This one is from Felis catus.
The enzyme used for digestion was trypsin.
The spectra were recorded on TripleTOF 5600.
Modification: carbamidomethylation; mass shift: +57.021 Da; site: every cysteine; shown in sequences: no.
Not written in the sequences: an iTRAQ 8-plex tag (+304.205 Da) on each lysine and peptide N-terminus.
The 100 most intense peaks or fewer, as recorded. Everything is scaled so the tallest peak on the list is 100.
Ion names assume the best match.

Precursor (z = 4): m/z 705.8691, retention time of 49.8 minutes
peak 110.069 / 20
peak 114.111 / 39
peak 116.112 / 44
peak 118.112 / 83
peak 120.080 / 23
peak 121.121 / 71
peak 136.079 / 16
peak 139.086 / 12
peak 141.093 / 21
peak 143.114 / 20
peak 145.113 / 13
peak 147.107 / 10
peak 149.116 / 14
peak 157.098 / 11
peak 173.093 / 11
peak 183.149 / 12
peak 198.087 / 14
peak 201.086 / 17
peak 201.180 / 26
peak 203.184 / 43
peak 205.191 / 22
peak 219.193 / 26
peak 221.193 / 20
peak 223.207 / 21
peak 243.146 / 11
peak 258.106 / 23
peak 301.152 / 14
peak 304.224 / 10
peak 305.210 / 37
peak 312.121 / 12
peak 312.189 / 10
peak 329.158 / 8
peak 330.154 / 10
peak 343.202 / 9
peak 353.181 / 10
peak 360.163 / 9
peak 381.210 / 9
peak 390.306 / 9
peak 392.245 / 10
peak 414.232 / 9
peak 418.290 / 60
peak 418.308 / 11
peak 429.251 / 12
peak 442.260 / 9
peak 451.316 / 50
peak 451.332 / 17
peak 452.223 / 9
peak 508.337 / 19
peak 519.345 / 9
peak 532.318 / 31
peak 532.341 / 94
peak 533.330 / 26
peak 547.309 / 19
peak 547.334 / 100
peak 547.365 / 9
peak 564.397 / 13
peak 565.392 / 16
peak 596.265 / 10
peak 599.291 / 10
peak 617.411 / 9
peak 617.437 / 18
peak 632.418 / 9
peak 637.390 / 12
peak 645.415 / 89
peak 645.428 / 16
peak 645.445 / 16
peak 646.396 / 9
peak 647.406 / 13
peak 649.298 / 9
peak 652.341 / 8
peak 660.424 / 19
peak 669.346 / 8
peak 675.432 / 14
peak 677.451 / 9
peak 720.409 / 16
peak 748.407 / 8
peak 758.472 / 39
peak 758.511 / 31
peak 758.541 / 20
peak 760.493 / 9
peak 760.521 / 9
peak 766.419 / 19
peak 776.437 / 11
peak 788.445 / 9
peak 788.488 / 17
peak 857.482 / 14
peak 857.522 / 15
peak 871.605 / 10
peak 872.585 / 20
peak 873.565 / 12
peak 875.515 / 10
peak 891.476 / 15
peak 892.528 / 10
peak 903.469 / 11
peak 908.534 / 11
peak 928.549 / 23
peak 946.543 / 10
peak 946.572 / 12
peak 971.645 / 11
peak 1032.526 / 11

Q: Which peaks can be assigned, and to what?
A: 451.316 y1; 508.337 y2; 637.390 y3; 766.419 y4; 903.469 y5; 1032.526 y6; 652.341 y9++; 418.290 b1; 547.334 b2; 660.424 b3; 788.488 b4; 875.515 b5; 946.543 b6; 748.407 y4-H2O; 928.549 b6-H2O; 390.306 a1; 519.345 a2; 632.418 a3; 110.069 immonium H; 305.210 tag ion; 114.111 reporter; 116.112 reporter; 118.112 reporter; 121.121 reporter

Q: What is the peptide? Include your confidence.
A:
- LELQSALEEAEASLEHEEGK, probability 0.99

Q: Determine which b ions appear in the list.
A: b1, b2, b3, b4, b5 and b6.

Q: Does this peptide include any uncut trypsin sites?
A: None present.

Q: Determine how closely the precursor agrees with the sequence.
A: Theoretical m/z = 705.8735, thus error = -6.3 ppm.